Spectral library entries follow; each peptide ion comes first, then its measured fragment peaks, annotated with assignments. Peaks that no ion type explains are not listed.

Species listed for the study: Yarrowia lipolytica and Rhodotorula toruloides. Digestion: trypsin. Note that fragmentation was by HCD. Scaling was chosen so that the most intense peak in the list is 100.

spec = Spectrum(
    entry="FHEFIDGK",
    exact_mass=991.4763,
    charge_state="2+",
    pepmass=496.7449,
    peaks=[
    (110.0703, 26, "immonium H"),
    (120.0799, 16, "immonium F"),
    (129.1012, 23, "y1-H2O+"),
    (130.0855, 9, "y1-NH3+"),
    (147.1117, 24, "y1+"),
    (186.1228, 10, "y2-H2O+"),
    (204.1332, 81, "y2+"),
    (257.1385, 25, "a2+"),
    (285.1336, 100, "b2+"),
    (319.1609, 17, "y3+"),
    (414.1775, 33, "b3+"),
    (423.2103, 97, "y7++"),
    (432.2427, 8, "y4+"),
    (561.2426, 9, "b4+"),
    (579.3105, 30, "y5+"),
    (690.3458, 20, "y6-H2O+"),
    (708.3557, 95, "y6+"),
    (789.3560, 31, "b6+"),
    (845.4081, 13, "y7+")
]
)
Reliability: secure, 99%

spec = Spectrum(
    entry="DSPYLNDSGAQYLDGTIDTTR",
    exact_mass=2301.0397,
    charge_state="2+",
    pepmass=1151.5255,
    peaks=[
    (175.1188, 10, "y1+"),
    (233.1277, 10, "int(PY-CO)"),
    (261.1217, 15, "int(PY)"),
    (282.1073, 15, "b3-H2O+"),
    (374.2093, 11, "int(PYL)"),
    (377.2137, 25, "y3+"),
    (435.1870, 12, "a4+"),
    (463.1842, 21, "b4+"),
    (488.2511, 10, "int(PYLN)"),
    (492.2386, 14, "y4+"),
    (558.2632, 9, "b5-H2O+"),
    (576.2676, 15, "b5+"),
    (603.2751, 17, "int(PYLND)"),
    (763.3928, 58, "y7+"),
    (878.4206, 100, "y8+"),
    (991.5009, 57, "y9+"),
    (1041.9917, 11, "y19-NH3++"),
    (1050.4961, 63, "y19++"),
    (1142.5013, 12, "precursor-H2O++"),
    (1148.4764, 12, "b11+"),
    (1154.5675, 57, "y10+"),
    (1265.6105, 14, "y11-NH3+"),
    (1282.6172, 24, "y11+"),
    (1353.6434, 11, "y12+"),
    (1410.6865, 38, "y13+"),
    (1497.7249, 30, "y14+"),
    (1612.7422, 26, "y15+"),
    (1726.7889, 31, "y16+")
]
)
Reliability: secure, 99%